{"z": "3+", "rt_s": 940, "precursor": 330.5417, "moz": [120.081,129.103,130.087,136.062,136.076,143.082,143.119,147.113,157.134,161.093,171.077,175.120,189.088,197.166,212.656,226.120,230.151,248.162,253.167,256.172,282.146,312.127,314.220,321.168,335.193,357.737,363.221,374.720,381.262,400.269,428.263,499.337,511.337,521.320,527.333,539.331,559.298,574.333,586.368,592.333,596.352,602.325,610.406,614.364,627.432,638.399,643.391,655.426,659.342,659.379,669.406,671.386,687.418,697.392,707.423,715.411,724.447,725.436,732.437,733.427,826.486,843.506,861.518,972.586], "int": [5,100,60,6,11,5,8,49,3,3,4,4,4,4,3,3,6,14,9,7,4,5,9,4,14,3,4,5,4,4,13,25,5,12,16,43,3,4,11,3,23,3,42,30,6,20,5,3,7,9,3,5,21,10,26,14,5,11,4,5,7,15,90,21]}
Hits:
- KLRASVSTK | 0.99
Mass error: +0.3 ppm
Organism: Homo sapiens
Neutral mass: 988.603 Da
Order not shown by the fragments: A4-V6
Peak labels: y(1)-H2O (129.103) | y(1)-NH3 (130.087) | y(1) (147.113) | int(ST-CO) (161.093) | int(ST-H2O) (171.077) | int(ST) (189.088) | y(2)-H2O (230.151) | y(2) (248.162) | y(3) (335.193) | b(7)-NH3²⁺ (363.221) | y(7)²⁺ (374.720) | b(3)-NH3 (381.262) | int(LRAS) (428.263) | b(5)-NH3 (539.331) | y(6) (592.333) | a(6) (627.432) | b(6)-NH3 (638.399) | b(6) (655.426) | b(7)-H2O (724.447) | b(7)-NH3 (725.436) | b(8)-NH3 (826.486) | b(8) (843.506) | y(8) (861.518)

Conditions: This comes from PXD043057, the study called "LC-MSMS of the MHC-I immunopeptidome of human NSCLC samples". The sample comes from Homo sapiens. Sample details: material: lung tumor tissue; clinical group: non-small cell lung carcinoma; extract: MHC class I immunoprecipitation (W6/32), eluted peptides. Enzyme field: none; sample not digested. The data come from orbitrap.